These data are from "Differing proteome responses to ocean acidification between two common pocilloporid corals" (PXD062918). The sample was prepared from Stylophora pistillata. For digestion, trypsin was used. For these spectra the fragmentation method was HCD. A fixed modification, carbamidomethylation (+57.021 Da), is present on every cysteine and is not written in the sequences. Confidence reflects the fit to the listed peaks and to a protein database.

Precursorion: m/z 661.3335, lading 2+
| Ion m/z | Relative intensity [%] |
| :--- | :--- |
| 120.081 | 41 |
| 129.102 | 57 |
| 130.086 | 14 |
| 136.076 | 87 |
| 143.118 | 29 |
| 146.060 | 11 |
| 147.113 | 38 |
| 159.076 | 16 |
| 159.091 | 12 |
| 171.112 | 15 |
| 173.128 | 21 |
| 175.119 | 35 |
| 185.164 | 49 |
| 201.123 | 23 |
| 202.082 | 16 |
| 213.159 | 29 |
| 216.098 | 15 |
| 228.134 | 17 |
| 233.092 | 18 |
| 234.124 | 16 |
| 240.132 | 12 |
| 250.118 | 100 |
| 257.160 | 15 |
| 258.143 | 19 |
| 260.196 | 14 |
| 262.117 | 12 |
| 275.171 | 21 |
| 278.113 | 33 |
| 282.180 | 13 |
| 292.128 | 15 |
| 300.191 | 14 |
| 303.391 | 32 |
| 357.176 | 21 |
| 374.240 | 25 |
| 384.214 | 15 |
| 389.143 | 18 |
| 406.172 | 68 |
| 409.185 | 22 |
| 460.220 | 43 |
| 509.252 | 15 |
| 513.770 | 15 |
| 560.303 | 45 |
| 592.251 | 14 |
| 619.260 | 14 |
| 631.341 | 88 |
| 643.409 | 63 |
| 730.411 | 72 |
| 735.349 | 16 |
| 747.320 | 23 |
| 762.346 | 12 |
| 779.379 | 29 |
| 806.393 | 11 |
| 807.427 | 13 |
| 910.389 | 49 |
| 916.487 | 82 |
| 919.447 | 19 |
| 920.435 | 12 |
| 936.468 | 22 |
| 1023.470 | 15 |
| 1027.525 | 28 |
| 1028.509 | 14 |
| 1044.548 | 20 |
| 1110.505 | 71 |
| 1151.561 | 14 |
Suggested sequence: NYQWVAGEVQK - high
Modified residues: none | Elemental formula: C60H88N16O18 | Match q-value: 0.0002 | Protein: Multifunctional protein ADE2 (AIRC, A0A2B4RQJ5) | Residues: 253-263 | Protein's organism: Stylophora pistillata | Observed mass: 1320.652 Da | Order not fixed by the main ion series: N1-Y2, G7-E8
Fragment matches:
a_2	250.118
y_6	631.341
immonium Y	136.076
y_8	916.487
y_7	730.411
b_3	406.172
y_1-18	129.102
y_5	560.303
y_1	147.113
b_2	278.113
internal VA-28	143.118
y_9-17	1027.525
y_3	374.240
internal EVQ	357.176
y_2	275.171
y_9	1044.548
y_2-17	258.143
b_3-17	389.143
internal VQ	228.134
internal YQ	292.128
y_9-18^2	513.770
y_2-18	257.160
internal VA	171.112
b_4	592.251
y_1-17	130.086
immonium W	159.091